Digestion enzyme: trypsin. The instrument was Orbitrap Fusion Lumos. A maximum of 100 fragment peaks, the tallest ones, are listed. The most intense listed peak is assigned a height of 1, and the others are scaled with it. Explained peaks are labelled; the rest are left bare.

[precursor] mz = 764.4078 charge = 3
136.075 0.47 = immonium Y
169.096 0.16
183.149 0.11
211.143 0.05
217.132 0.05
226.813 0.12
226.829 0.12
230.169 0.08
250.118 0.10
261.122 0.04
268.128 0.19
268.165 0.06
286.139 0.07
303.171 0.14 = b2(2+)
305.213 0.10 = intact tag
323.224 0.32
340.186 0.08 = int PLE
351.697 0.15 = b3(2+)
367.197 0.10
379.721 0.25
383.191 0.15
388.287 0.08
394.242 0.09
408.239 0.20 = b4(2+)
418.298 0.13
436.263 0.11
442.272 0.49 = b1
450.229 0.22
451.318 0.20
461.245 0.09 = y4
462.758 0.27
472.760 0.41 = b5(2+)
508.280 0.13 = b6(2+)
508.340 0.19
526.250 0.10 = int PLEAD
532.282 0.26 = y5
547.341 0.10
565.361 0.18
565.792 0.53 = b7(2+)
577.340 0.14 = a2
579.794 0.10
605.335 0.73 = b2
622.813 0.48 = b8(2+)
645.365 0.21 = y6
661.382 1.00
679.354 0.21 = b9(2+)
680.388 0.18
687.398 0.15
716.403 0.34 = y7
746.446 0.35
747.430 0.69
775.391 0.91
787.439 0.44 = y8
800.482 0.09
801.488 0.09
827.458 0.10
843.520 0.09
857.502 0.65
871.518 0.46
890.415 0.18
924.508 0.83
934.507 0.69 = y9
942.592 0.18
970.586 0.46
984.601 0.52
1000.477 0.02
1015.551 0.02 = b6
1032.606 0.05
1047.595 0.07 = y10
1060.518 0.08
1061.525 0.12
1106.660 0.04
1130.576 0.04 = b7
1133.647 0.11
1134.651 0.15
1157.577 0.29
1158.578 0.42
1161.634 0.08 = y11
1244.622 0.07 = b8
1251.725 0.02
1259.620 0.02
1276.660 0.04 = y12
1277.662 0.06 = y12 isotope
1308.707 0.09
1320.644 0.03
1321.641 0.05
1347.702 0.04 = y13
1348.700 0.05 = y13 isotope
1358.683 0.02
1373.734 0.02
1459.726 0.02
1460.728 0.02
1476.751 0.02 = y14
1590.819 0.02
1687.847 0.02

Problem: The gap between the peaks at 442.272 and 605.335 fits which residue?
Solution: The separation is 163.063, consistent with tyrosine (Y) at residue mass 163.063.

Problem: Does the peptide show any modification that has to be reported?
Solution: Yes, report a TMTpro tag on the N-terminus.

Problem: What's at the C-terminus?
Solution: R, that is, arginine.

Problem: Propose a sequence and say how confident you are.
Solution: (+304.21)-HYPLEADNIFAAIAATNR
Probability: 0.99
Not ruled out: -
Probably mixed in: (+304.21)-IENPLLPTSVPFDNK(+304.21) (3+), giving y1 451.318, b2 547.341, y2 565.361, b3 661.382, y3 680.388, y4 827.458, b5 871.518, y5 924.508, b6 984.601, y9 1308.707